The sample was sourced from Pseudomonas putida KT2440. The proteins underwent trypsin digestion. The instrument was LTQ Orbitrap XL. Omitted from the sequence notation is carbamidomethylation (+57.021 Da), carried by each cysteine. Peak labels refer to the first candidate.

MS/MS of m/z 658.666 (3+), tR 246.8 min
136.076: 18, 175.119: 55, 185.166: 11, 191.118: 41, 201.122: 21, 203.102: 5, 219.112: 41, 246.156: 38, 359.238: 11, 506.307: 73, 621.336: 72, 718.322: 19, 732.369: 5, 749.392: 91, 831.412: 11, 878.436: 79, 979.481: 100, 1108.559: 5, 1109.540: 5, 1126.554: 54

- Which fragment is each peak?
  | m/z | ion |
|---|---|
| 175.119 | y(1) +R |
| 246.156 | y(2) +A |
| 359.238 | y(3) +L |
| 506.307 | y(4) +F |
| 621.336 | y(5) +D |
| 749.392 | y(6) +Q |
| 878.436 | y(7) +E |
| 979.481 | y(8) +T |
| 1126.554 | y(9) +F |
| 219.112 | b(2) +FA |
| 732.369 | y(6)-NH3 |
| 718.322 | b(7)-NH3 |
| 831.412 | b(8)-NH3 |
| 191.118 | a(2) |
| 201.122 | internal LS |

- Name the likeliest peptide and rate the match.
  FAANLSMLFTEQDFLAR 0.99